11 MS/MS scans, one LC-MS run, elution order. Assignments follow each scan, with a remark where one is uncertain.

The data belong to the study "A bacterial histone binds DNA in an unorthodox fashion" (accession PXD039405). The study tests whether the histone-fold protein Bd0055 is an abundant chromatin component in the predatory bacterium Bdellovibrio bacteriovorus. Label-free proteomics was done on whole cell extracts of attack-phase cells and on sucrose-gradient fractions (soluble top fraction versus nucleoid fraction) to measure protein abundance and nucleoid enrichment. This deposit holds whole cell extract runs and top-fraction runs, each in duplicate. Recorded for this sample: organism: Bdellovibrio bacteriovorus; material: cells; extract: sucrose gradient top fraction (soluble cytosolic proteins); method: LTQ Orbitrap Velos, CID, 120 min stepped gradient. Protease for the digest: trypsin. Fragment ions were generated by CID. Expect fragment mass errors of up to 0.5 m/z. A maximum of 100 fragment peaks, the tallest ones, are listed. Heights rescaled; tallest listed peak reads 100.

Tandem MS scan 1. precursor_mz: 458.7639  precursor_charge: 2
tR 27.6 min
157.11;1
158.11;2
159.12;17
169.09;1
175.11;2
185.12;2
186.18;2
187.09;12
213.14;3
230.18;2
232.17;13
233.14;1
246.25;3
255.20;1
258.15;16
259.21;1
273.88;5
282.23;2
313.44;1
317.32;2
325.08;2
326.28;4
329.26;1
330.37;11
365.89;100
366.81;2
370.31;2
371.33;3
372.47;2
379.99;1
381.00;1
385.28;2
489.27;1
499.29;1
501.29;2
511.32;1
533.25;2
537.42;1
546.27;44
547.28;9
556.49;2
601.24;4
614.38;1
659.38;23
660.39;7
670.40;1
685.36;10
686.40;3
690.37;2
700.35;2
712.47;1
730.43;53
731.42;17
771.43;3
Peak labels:
y1 +R: 175.11
y2 +G: 232.17
y4 +K(cam)E: 546.27
y4^2+: 273.88
y5 +L: 659.38
y5^2+: 330.37
y6 +A: 730.43
y6^2+: 365.89
b2 +SV: 187.09
b3 +A: 258.15
b4 +L: 371.33
b5 +K(cam): 556.49
b6 +E: 685.36
a2: 159.12
y4 13C: 547.28
y5 13C: 660.39
b6 13C: 686.40
y6 13C: 731.42
Peptide: SVALK(cam)EGR
P(correct): 0.65
Close rivals: SVALKE(cam)GR, probability 0.10

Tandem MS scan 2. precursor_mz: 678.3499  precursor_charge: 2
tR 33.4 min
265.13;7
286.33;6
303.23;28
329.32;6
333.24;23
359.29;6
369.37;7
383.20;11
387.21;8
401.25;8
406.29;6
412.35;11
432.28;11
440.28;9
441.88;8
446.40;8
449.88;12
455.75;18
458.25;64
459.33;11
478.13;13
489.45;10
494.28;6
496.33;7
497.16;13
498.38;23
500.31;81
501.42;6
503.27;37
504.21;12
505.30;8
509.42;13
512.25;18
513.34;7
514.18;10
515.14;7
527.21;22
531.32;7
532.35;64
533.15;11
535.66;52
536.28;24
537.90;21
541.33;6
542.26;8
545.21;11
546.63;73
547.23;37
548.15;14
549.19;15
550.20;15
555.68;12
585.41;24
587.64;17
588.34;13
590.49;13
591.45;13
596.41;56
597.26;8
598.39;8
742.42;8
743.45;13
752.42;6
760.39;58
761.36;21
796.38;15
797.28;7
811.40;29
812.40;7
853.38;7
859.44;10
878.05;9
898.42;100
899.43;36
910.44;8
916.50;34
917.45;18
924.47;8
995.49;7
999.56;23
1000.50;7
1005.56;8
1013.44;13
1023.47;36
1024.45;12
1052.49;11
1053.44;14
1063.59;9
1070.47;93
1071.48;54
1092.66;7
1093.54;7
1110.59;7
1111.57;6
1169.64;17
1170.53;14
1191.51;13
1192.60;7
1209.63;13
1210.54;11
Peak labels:
y3 +SVK: 333.24
y4 +I: 446.40
y5 +G: 503.27
y8 +HNG: 811.40
y8^2+: 406.29
y9 +S: 898.42
y9^2+: 449.88
y10 +D: 1013.44
y11 +G: 1070.47
y11^2+: 535.66
y12 +V: 1169.64
y12^2+: 585.41
b4: 458.25
b5 +S: 545.21
b7 +HN: 796.38
b8 +G: 853.38
b9 +G: 910.44
b10 +I: 1023.47
b11 +S: 1110.59
b12 +V: 1209.63
y6-18: 542.26
y11-18: 1052.49
y11-17: 1053.44
b5-18: 527.21
b10-18: 1005.56
b11-17: 1093.54
b12-18: 1191.51
b4 13C: 459.33
y5 13C: 504.21
b7 13C: 797.28
y8 13C: 812.40
y9 13C: 899.43
b10 13C: 1024.45
y11 13C: 1071.48
y12 13C: 1170.53
b12 13C: 1210.54
Peptide: K(cm)VGDSHNGGISVK
P(correct): 0.75

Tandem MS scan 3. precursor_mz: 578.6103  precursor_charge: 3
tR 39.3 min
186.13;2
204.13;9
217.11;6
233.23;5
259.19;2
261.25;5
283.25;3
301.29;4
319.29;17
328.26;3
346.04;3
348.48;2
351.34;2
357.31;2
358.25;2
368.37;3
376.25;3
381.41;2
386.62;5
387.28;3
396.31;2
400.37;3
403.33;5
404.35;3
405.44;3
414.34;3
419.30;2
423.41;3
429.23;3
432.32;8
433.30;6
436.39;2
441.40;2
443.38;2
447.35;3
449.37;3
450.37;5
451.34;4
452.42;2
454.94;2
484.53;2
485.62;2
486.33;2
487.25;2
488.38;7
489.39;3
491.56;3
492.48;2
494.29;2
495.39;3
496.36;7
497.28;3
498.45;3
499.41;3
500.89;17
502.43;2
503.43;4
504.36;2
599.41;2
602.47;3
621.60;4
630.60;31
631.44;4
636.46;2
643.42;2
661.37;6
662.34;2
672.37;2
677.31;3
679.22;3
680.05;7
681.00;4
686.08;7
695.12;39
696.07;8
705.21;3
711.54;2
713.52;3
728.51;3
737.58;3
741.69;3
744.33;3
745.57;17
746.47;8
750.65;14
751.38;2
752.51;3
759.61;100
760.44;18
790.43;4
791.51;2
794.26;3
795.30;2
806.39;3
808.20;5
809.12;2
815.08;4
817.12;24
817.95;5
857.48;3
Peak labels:
y3 +AK(cam)K: 403.33
y5 +EE: 661.37
y6 +E: 790.43
y10^2+: 630.60
y11^2+ +E: 695.12
y12^2+ +E: 759.61
y13^2+ +D: 817.12
b2 +TD: 217.11
b6: 744.33
y12-18^2+: 750.65
y5 13C: 662.34
y6 13C: 791.51
Peptide: TDEEIRAEEEEAK(cam)K
P(correct): 0.65
Close rivals: TDEEIRAEEEEAKK(cam), probability 0.10

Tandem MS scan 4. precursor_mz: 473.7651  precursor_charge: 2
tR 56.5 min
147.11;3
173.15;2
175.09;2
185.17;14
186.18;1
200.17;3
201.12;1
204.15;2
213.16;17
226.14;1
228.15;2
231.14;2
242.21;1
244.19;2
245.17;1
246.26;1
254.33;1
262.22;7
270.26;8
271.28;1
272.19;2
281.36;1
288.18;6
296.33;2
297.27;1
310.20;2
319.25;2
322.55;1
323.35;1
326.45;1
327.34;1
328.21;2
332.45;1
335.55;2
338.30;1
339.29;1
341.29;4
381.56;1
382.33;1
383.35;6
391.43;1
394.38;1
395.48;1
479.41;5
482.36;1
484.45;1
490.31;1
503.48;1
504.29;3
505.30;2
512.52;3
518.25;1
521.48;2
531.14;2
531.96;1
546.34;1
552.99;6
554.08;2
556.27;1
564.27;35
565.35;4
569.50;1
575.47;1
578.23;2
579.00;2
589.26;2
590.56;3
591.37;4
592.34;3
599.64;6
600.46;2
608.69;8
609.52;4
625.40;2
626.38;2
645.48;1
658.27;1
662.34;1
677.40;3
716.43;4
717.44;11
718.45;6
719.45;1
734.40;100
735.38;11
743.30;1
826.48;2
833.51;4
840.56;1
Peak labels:
y1 +K: 147.11
y2 +G: 204.15
y6: 564.27
y7 +I: 677.40
y8 +G: 734.40
y9 +V: 833.51
b2 +IV: 213.16
b3 +G: 270.26
b4 +I: 383.35
y8-18: 716.43
y8-17: 717.44
a2: 185.17
y6 13C: 565.35
y8-17 13C: 718.45
y8 13C: 735.38
Peptide: IVGITGSN(deam)GK
P(correct): 0.98

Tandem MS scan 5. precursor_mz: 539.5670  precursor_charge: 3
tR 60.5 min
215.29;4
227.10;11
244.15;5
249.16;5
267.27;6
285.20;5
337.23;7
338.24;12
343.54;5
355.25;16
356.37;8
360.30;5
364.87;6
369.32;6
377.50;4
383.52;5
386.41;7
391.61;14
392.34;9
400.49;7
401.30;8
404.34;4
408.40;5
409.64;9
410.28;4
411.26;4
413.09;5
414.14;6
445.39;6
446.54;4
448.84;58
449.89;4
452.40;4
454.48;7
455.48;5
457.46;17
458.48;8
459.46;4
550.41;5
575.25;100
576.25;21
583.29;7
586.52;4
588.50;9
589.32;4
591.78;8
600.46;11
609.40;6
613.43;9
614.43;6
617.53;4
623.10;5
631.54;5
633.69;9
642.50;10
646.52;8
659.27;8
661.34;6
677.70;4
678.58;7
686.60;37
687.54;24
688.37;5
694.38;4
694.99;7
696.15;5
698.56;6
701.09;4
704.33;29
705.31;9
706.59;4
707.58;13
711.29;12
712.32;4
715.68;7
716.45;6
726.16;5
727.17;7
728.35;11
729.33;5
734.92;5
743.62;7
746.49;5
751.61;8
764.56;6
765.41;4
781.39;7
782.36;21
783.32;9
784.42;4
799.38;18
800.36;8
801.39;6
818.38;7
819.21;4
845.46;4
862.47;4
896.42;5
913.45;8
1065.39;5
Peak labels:
y2 +HA: 227.10
y3 +Q: 355.25
y5 +GY: 575.25
y6 +E: 704.33
y7 +N: 818.38
y7^2+: 409.64
y11^2+: 642.50
b5: 728.35
b6 +A: 799.38
b7 +N: 913.45
b7^2+: 457.46
y3-18: 337.23
y3-17: 338.24
b5-17: 711.29
b6-17: 782.36
y5 13C: 576.25
y6 13C: 705.31
b5-17 13C: 712.32
b5 13C: 729.33
b6-17 13C: 783.32
y7 13C: 819.21
Peptide: WFHEQANEGYQHA
P(correct): 0.99

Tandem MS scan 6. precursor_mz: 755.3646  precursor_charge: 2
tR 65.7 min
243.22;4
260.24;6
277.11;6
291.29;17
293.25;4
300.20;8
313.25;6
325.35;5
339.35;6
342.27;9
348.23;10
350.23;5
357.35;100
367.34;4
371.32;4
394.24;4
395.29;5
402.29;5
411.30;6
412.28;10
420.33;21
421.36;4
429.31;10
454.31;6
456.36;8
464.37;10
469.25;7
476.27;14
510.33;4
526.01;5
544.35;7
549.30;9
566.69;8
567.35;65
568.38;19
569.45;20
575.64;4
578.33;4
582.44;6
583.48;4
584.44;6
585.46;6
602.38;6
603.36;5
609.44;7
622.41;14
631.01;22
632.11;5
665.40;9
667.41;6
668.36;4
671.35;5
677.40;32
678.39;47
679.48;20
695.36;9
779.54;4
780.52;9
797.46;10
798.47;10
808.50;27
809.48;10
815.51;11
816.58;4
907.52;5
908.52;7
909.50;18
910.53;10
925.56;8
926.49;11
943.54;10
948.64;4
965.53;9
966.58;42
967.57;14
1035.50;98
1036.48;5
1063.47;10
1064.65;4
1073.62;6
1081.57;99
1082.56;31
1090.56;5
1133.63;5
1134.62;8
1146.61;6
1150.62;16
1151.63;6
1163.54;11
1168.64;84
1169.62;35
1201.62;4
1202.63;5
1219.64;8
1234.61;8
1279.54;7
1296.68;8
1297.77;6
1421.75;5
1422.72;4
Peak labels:
y3 +SGK: 291.29
y4 +E: 420.33
y5 +F: 567.35
y6 +Q: 695.36
y7 +I: 808.50
y8 +T: 909.50
y9 +G: 966.58
y10 +N(deam): 1081.57
y11 +S: 1168.64
y12 +Q: 1296.68
b3 +VNQ: 342.27
b4 +S: 429.31
b5 +N(deam): 544.35
b8 +GTI: 815.51
b9 +Q: 943.54
b10 +F: 1090.56
b11 +E: 1219.64
y4-18: 402.29
y5-18: 549.30
y6-18: 677.40
y6-17: 678.39
y9-18: 948.64
y11-18: 1150.62
b3-17: 325.35
b4-18: 411.30
b4-17: 412.28
b6-17: 584.44
b8-18: 797.46
b9-18: 925.56
b9-17: 926.49
b10-17: 1073.62
b11-18: 1201.62
b11-17: 1202.63
y4 13C: 421.36
y5 13C: 568.38
y6-17 13C: 679.48
y7 13C: 809.48
b8 13C: 816.58
y8 13C: 910.53
y9 13C: 967.57
y10 13C: 1082.56
y11 13C: 1169.62
y12 13C: 1297.77
Peptide: VNQSN(deam)GTIQFESGK
P(correct): 0.99

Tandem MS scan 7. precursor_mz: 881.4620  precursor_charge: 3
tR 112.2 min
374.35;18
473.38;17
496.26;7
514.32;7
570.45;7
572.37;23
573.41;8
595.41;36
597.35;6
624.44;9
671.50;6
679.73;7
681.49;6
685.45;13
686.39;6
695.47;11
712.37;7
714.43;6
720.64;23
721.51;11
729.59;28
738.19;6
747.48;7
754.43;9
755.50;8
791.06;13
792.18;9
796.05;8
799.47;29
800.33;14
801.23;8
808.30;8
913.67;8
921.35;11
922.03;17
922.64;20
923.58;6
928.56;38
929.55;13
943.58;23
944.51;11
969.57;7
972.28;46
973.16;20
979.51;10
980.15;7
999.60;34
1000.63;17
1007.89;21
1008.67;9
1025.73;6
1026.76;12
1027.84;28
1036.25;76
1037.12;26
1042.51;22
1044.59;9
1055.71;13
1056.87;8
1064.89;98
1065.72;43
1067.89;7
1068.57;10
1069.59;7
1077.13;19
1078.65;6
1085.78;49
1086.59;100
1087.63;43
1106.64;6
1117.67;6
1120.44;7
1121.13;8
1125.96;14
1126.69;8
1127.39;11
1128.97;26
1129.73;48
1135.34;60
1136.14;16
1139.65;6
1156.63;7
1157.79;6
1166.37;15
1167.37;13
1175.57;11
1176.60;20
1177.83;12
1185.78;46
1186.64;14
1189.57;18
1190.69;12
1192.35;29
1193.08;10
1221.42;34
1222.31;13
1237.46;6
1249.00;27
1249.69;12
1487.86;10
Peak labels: no ion series assigned
Peptide: unknown

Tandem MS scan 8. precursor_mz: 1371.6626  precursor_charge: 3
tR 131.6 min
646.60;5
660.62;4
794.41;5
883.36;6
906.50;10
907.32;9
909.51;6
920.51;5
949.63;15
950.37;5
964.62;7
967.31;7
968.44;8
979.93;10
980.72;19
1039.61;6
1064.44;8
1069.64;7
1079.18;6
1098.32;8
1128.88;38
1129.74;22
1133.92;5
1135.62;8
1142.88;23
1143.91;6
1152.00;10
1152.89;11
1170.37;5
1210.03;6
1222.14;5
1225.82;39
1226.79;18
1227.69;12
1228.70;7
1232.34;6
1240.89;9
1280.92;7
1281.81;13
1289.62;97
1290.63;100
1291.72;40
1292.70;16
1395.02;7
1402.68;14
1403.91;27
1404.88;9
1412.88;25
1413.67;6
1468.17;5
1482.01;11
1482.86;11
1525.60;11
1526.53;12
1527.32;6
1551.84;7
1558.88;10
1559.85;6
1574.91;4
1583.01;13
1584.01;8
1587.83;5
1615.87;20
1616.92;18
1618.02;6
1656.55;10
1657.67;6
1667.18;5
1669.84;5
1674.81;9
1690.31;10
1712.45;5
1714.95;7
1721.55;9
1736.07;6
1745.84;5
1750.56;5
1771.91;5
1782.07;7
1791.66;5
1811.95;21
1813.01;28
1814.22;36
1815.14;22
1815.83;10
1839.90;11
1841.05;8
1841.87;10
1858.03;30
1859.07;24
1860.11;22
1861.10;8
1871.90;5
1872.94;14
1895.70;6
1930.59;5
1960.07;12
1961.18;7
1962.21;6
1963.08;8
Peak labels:
y9: 1135.62
y11 +PG: 1289.62
y12 +I: 1402.68
y14 +GV: 1558.88
y15 +G: 1615.87
y16 +V: 1714.95
y17 +P: 1811.95
y17^2+: 906.50
y21^2+: 1128.88
y27^2+: 1482.01
y28^2+ +S: 1525.60
y30^2+ +FD: 1656.55
b10: 1064.44
b27^2+: 1412.88
b17-18: 1839.90
b27-18^2+: 1403.91
y8 or b9: 949.63
y24-18^2+ or y24-17^2+: 1290.63
y29^2+ or b30^2+: 1583.01
y14 13C: 1559.85
y15 13C: 1616.92
b17-18 13C: 1841.05
Peptide: GTLTN(deam)GEQFDSSYDRGQPAEFPVGGVIPGWTEALQLM(ox)K
P(correct): 0.80
Close rivals: GTLTNGEQ(deam)FDSSYDRGQPAEFPVGGVIPGWTEALQLM(ox)K, probability 0.05

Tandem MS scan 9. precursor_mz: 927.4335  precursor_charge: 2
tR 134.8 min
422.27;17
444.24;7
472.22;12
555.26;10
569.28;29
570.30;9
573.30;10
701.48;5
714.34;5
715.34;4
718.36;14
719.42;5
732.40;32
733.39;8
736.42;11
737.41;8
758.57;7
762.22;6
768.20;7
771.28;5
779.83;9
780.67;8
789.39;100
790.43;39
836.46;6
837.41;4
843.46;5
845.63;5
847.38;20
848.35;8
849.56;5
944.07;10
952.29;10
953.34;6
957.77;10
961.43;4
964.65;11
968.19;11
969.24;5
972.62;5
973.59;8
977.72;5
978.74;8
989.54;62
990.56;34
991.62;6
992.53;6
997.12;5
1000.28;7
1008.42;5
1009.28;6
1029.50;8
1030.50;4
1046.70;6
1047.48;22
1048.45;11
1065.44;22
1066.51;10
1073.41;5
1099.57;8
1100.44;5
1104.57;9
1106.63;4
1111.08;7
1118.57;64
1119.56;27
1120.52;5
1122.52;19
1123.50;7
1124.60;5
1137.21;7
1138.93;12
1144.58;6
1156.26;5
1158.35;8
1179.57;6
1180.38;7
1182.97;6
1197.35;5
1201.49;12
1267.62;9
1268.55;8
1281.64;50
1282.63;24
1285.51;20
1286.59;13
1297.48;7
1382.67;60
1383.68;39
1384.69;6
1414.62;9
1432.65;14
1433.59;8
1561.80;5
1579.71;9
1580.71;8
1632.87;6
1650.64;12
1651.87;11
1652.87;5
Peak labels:
y4: 422.27
y5 +F: 569.28
y6 +Y: 732.40
y7 +G: 789.39
y9 +SL: 989.54
y10 +E: 1118.57
y11 +Y: 1281.64
y12 +T: 1382.67
b5: 472.22
b6 +T: 573.30
b7 +Y: 736.42
b9 +ES: 952.29
b10 +L: 1065.44
b11 +G: 1122.52
b12 +Y: 1285.51
b13 +F: 1432.65
b14 +F: 1579.71
y6-18: 714.34
b6-18: 555.26
b7-18: 718.36
b8-18: 847.38
b10-18: 1047.48
b11-18: 1104.57
b12-18: 1267.62
b13-18: 1414.62
b14-18: 1561.80
b15-18: 1632.87
a5: 444.24
y5 13C: 570.30
b7-18 13C: 719.42
y6 13C: 733.39
y7 13C: 790.43
b8-18 13C: 848.35
b9 13C: 953.34
y9 13C: 990.56
b10-18 13C: 1048.45
b10 13C: 1066.51
y10 13C: 1119.56
b11 13C: 1123.50
b12-18 13C: 1268.55
y11 13C: 1282.63
b12 13C: 1286.59
y12 13C: 1383.68
b13 13C: 1433.59
b14 13C: 1580.71
Peptide: DADGLTYESLGYFFAGK
P(correct): 0.99

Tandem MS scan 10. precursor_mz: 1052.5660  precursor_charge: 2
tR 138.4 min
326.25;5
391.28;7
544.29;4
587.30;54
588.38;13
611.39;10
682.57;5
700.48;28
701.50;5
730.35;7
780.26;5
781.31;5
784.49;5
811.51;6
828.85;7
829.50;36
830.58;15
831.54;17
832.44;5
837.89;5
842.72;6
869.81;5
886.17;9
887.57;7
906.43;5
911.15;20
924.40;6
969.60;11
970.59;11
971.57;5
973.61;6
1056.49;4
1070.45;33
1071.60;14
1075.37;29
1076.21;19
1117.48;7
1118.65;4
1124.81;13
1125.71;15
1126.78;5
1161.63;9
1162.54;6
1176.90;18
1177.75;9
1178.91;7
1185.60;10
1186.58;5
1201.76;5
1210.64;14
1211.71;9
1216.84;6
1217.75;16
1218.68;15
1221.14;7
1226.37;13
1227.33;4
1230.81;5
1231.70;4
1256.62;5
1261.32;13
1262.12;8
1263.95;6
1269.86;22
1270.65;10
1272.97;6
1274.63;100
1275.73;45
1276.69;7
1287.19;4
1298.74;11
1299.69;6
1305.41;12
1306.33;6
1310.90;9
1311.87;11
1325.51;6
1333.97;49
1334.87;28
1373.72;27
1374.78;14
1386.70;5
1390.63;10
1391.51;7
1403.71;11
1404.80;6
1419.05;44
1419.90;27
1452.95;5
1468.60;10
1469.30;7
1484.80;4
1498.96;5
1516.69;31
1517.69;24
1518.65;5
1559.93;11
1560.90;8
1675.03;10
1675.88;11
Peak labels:
y3 +MLK: 391.28
y5 +PV: 587.30
y6 +L: 700.48
y7 +E: 829.50
y10 +GAI: 1070.45
y11 +M(ox): 1217.75
y12 +G: 1274.63
y13 +V: 1373.72
y14 +W: 1559.93
y15^2+ +D: 837.89
b5: 544.29
b6 +W: 730.35
b11: 1161.63
b13 +IE: 1403.71
b14 +L: 1516.69
y18-18^2+: 969.60
y5 13C: 588.38
y6 13C: 701.50
y7 13C: 830.58
y10 13C: 1071.60
b11 13C: 1162.54
y11 13C: 1218.68
y12 13C: 1275.73
y13 13C: 1374.78
b13 13C: 1404.80
b14 13C: 1517.69
y14 13C: 1560.90
Peptide: FAPIDWVGM(ox)GAIELPVMLK via the M+1 peak
P(correct): 0.80
Close rivals: FAPIDWVGMGSIELPVMLK via the M+1 peak, probability 0.05

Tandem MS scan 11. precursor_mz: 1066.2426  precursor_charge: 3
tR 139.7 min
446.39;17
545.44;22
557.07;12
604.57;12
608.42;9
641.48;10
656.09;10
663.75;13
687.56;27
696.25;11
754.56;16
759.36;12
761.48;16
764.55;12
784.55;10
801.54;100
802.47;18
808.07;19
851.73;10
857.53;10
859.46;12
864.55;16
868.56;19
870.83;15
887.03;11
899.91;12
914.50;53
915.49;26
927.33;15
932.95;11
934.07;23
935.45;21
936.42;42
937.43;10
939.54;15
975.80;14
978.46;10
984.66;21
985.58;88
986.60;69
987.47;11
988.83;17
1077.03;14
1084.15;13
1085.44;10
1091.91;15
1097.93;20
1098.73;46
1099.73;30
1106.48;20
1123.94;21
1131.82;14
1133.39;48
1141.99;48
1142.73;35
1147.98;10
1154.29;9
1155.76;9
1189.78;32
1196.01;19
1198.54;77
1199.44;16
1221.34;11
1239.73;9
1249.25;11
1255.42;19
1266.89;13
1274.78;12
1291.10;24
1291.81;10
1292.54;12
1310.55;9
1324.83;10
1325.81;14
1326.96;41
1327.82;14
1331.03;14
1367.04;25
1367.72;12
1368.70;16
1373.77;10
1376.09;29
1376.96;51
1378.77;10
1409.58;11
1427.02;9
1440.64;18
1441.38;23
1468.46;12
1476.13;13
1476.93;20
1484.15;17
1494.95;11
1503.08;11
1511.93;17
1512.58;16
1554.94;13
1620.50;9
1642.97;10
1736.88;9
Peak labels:
y4: 446.39
y5 +V: 545.44
y7 +AA: 687.56
y8 +N: 801.54
y9 +L: 914.50
y10 +A: 985.58
y11 +L: 1098.73
y13 +NL: 1325.81
y14 +T: 1427.02
b5: 641.48
b6 +I: 754.56
b7 +N: 868.56
b11^2+: 656.09
b13 +IA: 1494.95
b16^2+ +FQ(deam)T: 936.42
b20^2+: 1141.99
b21^2+ +L: 1198.54
b24^2+ +NAA: 1326.96
b20-18^2+: 1133.39
b21-18^2+: 1189.78
b28-18^2+: 1503.08
b28^2+ or y28-18^2+: 1511.93
y8 13C: 802.47
y9 13C: 915.49
y10 13C: 986.60
y11 13C: 1099.73
Peptide: RIEEIINVIDDIAFQ(deam)TNLLALNAAVEAAR
P(correct): 0.50
Close rivals: RIEEIIN(deam)VIDDIAFQTNLLALNAAVEAAR, probability 0.25